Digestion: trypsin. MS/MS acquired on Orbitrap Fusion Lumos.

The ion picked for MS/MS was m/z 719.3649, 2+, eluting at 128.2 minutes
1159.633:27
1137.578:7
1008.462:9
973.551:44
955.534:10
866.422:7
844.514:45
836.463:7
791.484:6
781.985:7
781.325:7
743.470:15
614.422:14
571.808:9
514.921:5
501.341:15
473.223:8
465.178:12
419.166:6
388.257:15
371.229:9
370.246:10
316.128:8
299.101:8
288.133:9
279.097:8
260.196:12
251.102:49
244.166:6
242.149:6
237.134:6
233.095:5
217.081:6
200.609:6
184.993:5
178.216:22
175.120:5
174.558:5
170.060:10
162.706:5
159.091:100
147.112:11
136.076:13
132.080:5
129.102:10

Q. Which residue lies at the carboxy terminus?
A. Lysine [K].

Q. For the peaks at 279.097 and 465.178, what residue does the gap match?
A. Taking the difference yields 186.081, in agreement with tryptophan (W), residue mass 186.079.

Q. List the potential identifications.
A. {"DYWETELLQLK": "very strong, 99%"}

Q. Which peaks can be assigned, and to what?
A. immonium W (159.091) | a2+ (251.102) | y7+ (844.514) | y8+ (973.551) | y9+ (1159.633) | y3+ (388.257) | y6+ (743.470) | y4+ (501.341) | y5+ (614.422) | immonium Y (136.076) | y2+ (260.196) | b3+ (465.178) | y1+ (147.112) | y8-H2O+ (955.534) | y3-H2O+ (370.246) | y1-H2O+ (129.102) | y9-NH3++ (571.808) | y3-NH3+ (371.229) | int. WE-CO (288.133) | int. WE (316.128) | b2+ (279.097) | int. ETEL (473.223) | int. LQ (242.149)